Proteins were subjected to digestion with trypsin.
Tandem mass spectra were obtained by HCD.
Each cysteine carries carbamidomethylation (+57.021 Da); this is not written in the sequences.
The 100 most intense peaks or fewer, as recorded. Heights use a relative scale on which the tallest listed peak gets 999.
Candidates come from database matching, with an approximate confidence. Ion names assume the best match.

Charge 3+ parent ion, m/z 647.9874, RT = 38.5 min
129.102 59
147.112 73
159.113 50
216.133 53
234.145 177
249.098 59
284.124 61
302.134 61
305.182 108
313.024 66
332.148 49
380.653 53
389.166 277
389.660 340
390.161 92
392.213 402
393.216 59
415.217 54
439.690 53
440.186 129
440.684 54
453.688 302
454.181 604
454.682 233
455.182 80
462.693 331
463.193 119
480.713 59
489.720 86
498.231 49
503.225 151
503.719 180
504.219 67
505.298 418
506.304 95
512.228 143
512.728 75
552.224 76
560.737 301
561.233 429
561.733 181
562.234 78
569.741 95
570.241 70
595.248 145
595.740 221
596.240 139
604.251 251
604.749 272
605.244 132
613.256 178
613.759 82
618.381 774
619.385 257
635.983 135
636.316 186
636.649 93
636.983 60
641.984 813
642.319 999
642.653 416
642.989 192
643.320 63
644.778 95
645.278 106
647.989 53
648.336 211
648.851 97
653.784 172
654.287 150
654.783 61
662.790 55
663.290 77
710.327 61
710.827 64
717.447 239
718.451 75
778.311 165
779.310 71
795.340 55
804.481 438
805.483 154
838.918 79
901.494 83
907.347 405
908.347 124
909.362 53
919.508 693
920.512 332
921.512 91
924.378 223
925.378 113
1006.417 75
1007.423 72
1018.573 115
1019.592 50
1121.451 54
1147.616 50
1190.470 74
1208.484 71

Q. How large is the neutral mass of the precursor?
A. By the relation M = (m/z − 1.00728) × 3, M is 1940.940 Da.

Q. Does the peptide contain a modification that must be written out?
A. The answer is no.

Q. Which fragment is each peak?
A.
mz,ion
129.102,y1-H2O
147.112,y1
216.133,y2-H2O
234.145,y2
249.098,b2-NH3
284.124,VDS-H2O internal
302.134,VDS internal
305.182,y3
332.148,b5-NH3 2+
389.166,b6-H2O 2+
389.660,b6-NH3 2+
390.161,b6-NH3 2+ iso1
392.213,y4
393.216,y4 iso1
415.217,DSVL internal
453.688,b7-H2O 2+
454.181,b7-NH3 2+
454.682,b7-NH3 2+ iso1
455.182,b7-NH3 2+ iso2
462.693,b7 2+
463.193,b7 2+ iso1
503.225,b8-H2O 2+
503.719,b8-NH3 2+
504.219,b8-NH3 2+ iso1
505.298,y5
506.304,y5 iso1
512.228,b8 2+
512.728,b8 2+ iso1
560.737,b9-H2O 2+
561.233,b9-NH3 2+
561.733,b9-NH3 2+ iso1
562.234,b9-NH3 2+ iso2
569.741,b9 2+
570.241,b9 2+ iso1
604.251,b10-H2O 2+
604.749,b10-NH3 2+
613.256,b10 2+
613.759,b10 2+ iso1
618.381,y6
619.385,y6 iso1
641.984,p-H2O 3+
642.319,p-H2O 3+ iso1
642.653,p-H2O 3+ iso2
642.989,p-H2O 3+ iso3
647.989,p 3+
653.784,b11-H2O 2+
654.287,b11-H2O 2+ iso1
654.783,b11-H2O 2+ iso2
662.790,b11 2+
663.290,b11 2+ iso1
710.327,b12-H2O 2+
710.827,b12-H2O 2+ iso1
717.447,y7
718.451,y7 iso1
778.311,b6-NH3
779.310,b6-NH3 iso1
795.340,b6
804.481,y8
805.483,y8 iso1
838.918,y15 2+
901.494,y9-H2O
907.347,b7-NH3
908.347,b7-NH3 iso1
919.508,y9
920.512,y9 iso1
921.512,y9 iso2
924.378,b7
925.378,b7 iso1
1006.417,b8-NH3
1007.423,b8-NH3 iso1
1018.573,y10
1121.451,b9-NH3
1147.616,y11
1208.484,b10-NH3

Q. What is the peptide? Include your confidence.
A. QHREEDEVDSVLLSASK
Probability: 99%

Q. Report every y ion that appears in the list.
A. y1, y2, y3, y4, y5, y6, y7, y8, y9, y10, y11 and y15.

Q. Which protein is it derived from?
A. Coiled-coil domain-containing protein 110 (CCDC110, Q8TBZ0), residues 6 to 22.

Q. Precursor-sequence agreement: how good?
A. m/z calculated: 647.9886. Resulting error: -1.8 ppm.